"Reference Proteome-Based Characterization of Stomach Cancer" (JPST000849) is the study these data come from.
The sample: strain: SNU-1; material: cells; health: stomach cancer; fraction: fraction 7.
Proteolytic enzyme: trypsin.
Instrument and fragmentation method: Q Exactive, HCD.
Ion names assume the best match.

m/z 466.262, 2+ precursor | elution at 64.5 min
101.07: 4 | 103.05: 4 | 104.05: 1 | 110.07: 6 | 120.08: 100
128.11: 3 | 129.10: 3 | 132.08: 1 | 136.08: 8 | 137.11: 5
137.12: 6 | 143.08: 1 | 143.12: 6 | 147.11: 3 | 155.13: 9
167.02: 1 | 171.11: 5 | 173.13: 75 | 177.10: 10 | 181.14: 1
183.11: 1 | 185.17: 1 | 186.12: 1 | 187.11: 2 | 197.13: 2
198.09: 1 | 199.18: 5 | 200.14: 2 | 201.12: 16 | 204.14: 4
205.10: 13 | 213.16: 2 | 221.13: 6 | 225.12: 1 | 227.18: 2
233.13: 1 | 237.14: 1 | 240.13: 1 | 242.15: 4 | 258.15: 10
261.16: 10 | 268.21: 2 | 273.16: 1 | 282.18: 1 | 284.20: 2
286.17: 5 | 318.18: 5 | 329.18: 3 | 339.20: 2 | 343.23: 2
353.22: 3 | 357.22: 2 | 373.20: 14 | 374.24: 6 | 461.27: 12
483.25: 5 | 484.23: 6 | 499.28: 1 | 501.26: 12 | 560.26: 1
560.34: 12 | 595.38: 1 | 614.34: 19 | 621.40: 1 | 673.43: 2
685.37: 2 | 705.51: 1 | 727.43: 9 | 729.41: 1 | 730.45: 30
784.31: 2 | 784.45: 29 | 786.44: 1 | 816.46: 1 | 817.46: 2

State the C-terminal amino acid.
Lysine [K].

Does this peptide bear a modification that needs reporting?
Yes, it bears a heavy SILAC label on K8.

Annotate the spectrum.
120.08 is imm. F, 784.45 is y7, 614.34 is y5, 373.20 is y3, 205.10 is b2, 501.26 is y4, 177.10 is a2, 727.43 is y6, 155.13 is y1, 137.12 is y1-H2O, 484.23 is y4-NH3, 143.12 is int(GL-CO), 286.17 is y2, 199.18 is int(LI-CO), 318.18 is b3, 483.25 is y4-H2O, 171.11 is int(GL), 242.15 is int(IQ), 101.07 is imm. Q, 329.18 is int(IQS), 284.20 is int(GLI), 227.18 is int(LI), 104.05 is imm. M

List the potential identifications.
FGLIQSMK[Label:13C(6)15N(2)] (99%)

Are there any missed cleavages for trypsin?
None present.

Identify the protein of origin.
IST1 homolog (IST1, P53990), residues 83 to 90.